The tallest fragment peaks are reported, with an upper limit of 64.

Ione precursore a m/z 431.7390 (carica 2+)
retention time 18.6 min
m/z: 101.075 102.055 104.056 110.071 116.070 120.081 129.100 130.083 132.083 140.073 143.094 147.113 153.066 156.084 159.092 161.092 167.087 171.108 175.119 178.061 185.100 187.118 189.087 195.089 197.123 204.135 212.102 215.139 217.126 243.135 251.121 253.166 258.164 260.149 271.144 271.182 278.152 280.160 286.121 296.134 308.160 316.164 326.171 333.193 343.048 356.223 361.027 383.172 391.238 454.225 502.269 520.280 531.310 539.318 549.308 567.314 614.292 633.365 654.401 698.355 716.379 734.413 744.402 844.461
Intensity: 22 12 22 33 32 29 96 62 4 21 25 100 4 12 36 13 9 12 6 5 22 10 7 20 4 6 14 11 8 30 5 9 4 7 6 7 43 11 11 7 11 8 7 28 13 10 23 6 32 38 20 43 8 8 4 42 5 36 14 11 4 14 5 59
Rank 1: QTLELMK
Confidence: 99%
Mods: none; Molecular formula: C37H67N9O12S; Monoisotopic mass: 861.4630 Da; Backbone bonds with an ion: 6 of 6; Precursor neutral mass: 861.463 Da
Annotation: 147.113 y1, 278.152 y2, 520.280 y4, 567.314 b5-H2O, 633.365 y5, 391.238 y3, 502.269 y4-H2O, 212.102 b2-H2O, 734.413 y6, 102.055 E immonium, 698.355 b6-H2O, 326.171 b3-NH3

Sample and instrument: Digestion of the proteins employed trypsin.